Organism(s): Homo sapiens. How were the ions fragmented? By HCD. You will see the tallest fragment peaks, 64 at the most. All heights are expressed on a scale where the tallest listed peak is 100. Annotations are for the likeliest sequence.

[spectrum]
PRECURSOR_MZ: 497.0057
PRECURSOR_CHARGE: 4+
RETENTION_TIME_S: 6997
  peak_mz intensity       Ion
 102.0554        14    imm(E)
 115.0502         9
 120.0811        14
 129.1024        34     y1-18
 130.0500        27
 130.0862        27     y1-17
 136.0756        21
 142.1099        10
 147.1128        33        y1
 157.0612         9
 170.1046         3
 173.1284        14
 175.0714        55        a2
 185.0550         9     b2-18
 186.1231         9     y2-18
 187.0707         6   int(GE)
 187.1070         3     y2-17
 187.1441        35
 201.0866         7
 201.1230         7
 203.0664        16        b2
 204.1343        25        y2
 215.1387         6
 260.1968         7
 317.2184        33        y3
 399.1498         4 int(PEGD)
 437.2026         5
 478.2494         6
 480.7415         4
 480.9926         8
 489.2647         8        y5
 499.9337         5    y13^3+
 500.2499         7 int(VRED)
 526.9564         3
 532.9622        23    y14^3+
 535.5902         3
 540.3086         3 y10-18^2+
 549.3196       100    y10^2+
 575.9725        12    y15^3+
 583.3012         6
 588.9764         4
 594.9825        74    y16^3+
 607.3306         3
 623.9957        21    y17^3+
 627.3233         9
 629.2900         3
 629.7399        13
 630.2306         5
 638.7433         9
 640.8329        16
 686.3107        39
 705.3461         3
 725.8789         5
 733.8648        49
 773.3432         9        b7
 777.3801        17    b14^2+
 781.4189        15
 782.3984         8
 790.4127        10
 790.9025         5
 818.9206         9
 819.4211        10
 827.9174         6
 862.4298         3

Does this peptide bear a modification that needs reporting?
No, nothing to report.

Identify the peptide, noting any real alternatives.
DSGEVREDLRLPEGDLGK
P(correct): 0.99